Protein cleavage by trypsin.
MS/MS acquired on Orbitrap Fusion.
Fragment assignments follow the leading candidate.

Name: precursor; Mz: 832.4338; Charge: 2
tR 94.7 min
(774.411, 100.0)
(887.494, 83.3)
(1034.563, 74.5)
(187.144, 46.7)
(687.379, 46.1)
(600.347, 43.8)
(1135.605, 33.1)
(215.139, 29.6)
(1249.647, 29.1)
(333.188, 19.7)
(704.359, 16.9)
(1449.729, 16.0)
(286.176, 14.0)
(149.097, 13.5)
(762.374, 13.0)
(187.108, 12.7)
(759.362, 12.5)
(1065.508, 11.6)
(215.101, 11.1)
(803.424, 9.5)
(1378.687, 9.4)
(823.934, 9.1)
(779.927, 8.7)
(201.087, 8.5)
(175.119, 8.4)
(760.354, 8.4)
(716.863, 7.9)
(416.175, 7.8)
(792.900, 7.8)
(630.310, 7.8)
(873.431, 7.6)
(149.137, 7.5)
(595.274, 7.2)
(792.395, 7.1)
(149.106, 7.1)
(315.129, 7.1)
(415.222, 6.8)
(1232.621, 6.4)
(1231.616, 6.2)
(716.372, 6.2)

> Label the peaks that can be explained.
  175.119 y1
  333.188 y3
  600.347 y6
  687.379 y7
  774.411 y8
  887.494 y9
  1034.563 y10
  1135.605 y11
  1249.647 y12
  1378.687 y13
  1449.729 y14
  215.139 b2
  286.176 b3
  415.222 b4
  630.310 b6
  1232.621 b12
  716.372 y14-H2O^2+
  716.863 y14-NH3^2+
  759.362 b7-H2O
  760.354 b7-NH3
  873.431 b8-NH3
  187.144 a2
  187.108 internal VS
  201.087 internal AE
  315.129 internal AEN
  416.175 internal AENT

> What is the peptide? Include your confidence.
{"TIAENTFLSSPAVSAR": 0.99}

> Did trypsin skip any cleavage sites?
None were missed.

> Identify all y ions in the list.
y1, y3, y6, y7, y8, y9, y10, y11, y12, y13 and y14.

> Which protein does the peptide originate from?
Lrp/AsnC family transcriptional regulator (WMQ36_23105, A0ABV1DBV9, Enterocloster hominis), residues 22 to 37.